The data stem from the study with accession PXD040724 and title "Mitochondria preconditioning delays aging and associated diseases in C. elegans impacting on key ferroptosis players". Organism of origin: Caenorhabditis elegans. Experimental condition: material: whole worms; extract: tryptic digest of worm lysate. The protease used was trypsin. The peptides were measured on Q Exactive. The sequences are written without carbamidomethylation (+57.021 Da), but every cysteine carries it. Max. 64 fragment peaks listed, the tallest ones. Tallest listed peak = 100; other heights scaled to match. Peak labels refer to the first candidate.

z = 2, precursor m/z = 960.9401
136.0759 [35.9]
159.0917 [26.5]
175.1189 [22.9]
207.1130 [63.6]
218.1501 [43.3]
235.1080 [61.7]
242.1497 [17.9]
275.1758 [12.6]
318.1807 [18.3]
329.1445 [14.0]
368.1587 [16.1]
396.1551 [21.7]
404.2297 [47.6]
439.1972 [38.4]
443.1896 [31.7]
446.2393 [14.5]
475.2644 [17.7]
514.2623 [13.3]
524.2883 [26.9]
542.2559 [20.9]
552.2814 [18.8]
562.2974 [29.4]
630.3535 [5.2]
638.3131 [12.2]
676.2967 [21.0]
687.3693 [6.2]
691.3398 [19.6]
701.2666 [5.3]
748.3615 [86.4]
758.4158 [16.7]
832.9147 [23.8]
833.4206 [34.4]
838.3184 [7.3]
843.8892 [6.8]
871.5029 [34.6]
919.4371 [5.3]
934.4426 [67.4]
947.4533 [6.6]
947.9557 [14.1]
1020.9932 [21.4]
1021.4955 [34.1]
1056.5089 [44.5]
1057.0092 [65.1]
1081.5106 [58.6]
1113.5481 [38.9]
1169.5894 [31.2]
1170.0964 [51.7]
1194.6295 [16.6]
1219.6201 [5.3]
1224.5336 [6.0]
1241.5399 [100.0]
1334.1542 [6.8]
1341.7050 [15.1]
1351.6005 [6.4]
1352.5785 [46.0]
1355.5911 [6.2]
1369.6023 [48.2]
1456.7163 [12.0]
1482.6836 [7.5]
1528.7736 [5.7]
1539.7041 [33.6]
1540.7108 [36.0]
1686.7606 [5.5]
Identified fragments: 218.1501 y2, 404.2297 y3, 475.2644 y4, 562.2974 y5, 691.3398 y6, 748.3615 y7, 934.4426 y8, 1081.5106 y9, 1241.5399 y10, 1369.6023 y11, 1482.6836 y12, 1539.7041 y13, 1686.7606 y14, 843.8892 y14 2+, 235.1080 b2, 439.1972 b4, 552.2814 b5, 1352.5785 y11-NH3, 676.2967 y11-H2O 2+, 207.1130 a2, 524.2883 a5, 242.1497 int LQ, 318.1807 int FGL, 368.1587 int YFG, 446.2393 int FGLQ, 136.0759 Imm-Y, 159.0917 Imm-W, 1540.7108 y13 M+1
Candidates, best first: {"AYFGLQCFWGESAWAK": "99%"}
Modified residues: only the fixed ones
Mass error: -0.4 ppm
Bonds covered: 13 of 15
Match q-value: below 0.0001
Probably mixed in: VNDNVLIAFGGDHADFHWLQNVIER [z=3] - 175.1189 y1, 329.1445 b3, 443.1896 b4, 542.2559 b5, 630.3535 y5, 758.4158 y6, 871.5029 y7, 1194.6295 y9, 1341.7050 y10